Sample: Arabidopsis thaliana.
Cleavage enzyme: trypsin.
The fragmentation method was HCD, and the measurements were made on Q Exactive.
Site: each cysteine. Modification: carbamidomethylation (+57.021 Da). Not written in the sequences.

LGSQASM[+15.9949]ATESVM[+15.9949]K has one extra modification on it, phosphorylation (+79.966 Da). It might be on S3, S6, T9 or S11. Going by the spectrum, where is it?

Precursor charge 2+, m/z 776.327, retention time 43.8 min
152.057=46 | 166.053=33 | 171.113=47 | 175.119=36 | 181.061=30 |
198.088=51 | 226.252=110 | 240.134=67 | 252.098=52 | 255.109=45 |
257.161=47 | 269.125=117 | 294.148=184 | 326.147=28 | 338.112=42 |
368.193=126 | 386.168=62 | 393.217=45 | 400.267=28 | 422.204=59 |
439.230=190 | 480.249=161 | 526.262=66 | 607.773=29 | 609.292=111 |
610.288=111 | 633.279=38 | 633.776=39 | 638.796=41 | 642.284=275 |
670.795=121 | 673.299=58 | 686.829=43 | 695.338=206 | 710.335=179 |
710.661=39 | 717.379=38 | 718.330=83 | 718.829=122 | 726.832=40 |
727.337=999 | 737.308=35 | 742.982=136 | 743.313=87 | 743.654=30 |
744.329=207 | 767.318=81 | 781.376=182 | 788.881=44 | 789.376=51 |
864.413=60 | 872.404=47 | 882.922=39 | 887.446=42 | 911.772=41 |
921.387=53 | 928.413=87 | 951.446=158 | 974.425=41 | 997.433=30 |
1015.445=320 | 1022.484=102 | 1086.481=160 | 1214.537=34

Site: S3. Peptide: LGS[+79.9663]QASM[+15.9949]ATESVM[+15.9949]K. The ions b(3) at 338.112, y(9) at 1015.445 and y(10) at 1086.481 fit S3 and not S6. Judged by y(6) at 710.335, y(7) at 781.376 and y(9) at 1015.445, the fit is to S3 and not to T9. Putting the modification on S3 matches y(6) at 710.335, y(7) at 781.376 and y(9) at 1015.445; putting it on S11 does not.

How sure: confident
Fragment matches: {"171.113": "b(2)", "240.134": "b(3)-H3PO4", "294.148": "y(2)", "338.112": "b(3)", "368.193": "b(4)-H3PO4", "393.217": "y(3)", "439.230": "b(5)-H3PO4", "480.249": "y(4)", "526.262": "b(6)-H3PO4", "607.773": "y(11)^2+", "609.292": "y(5)", "642.284": "y(12)-H3PO4^2+", "670.795": "y(13)-H3PO4^2+", "673.299": "b(7)-H3PO4", "710.335": "y(6)", "717.379": "y(7)-CH4SO", "727.337": "parent-H3PO4^2+", "744.329": "b(8)-H3PO4", "767.318": "parent-H2O^2+", "781.376": "y(7)", "864.413": "y(8)-CH4SO", "928.413": "y(8)", "951.446": "y(9)-CH4SO", "974.425": "b(10)-H3PO4", "997.433": "y(9)-H2O", "1015.445": "y(9)", "1022.484": "y(10)-CH4SO", "1086.481": "y(10)", "1214.537": "y(11)"}